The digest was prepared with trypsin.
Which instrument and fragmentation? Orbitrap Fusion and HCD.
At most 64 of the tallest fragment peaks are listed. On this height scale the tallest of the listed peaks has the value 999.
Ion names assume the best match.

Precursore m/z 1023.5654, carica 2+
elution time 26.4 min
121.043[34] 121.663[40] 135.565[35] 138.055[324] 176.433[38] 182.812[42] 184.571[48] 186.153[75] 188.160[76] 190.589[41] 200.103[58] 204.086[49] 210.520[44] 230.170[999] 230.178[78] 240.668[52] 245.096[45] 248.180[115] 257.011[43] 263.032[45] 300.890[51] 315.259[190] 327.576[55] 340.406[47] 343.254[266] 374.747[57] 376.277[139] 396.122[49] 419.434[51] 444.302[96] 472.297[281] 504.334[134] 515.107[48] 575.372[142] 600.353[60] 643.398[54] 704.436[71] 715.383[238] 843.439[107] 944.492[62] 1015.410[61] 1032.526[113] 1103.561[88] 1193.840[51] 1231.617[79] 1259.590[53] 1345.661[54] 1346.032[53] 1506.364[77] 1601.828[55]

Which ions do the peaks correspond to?
230.170 -> whole tag; 315.259 -> a(1); 343.254 -> b(1); 376.277 -> y(1); 444.302 -> a(2); 472.297 -> b(2); 504.334 -> y(2); 575.372 -> y(3); 600.353 -> b(3); 715.383 -> b(4); 843.439 -> b(5); 944.492 -> b(6)

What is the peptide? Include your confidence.
(tmt)-LEQDQTSAQLQAQK(tmt), probability 0.99

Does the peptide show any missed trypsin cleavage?
None present.